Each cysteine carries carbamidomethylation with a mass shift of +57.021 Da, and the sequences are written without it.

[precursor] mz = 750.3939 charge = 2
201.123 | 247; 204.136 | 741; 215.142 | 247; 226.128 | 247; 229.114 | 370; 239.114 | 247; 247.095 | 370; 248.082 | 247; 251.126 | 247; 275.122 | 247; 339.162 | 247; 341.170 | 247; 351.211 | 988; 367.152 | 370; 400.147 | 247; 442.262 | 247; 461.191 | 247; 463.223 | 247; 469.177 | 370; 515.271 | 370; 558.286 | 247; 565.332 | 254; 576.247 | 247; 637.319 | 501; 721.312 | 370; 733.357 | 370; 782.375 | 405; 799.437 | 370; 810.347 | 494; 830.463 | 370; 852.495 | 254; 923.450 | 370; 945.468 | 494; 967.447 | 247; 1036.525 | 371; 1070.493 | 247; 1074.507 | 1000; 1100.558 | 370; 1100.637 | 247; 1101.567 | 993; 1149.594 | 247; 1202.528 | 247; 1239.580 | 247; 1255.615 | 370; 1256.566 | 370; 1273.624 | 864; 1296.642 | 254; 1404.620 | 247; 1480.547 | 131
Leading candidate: LLAQEDQHTIFGK
Confidence: 99%
Other contenders: none
Calculated mass: 1498.7780 Da | Precursor error: -3.2 ppm | Bond coverage: 8 of 12 | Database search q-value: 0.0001 | Observed mass: 1498.773 Da
Peak labels:
| m/z | ion |
|---|---|
| 204.136 | y2 |
| 565.332 | y5 |
| 830.463 | y7 |
| 945.468 | y8 |
| 1074.507 | y9 |
| 1273.624 | y11 |
| 637.319 | y11++ |
| 1036.525 | b9 |
| 1149.594 | b10 |
| 1296.642 | b11 |
| 1255.615 | y11-H2O |
| 1256.566 | y11-NH3 |

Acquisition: The sample was taken from Oncorhynchus mykiss. Experimental condition: material: posterior intestinal mucosa; treatment: Yersinia ruckeri biotype 1 (CSF007-82) bath exposure; time: 3 days post exposure; extract: FASP tryptic digest. The proteins were cleaved with trypsin. Mass spectrometer: TripleTOF 5600.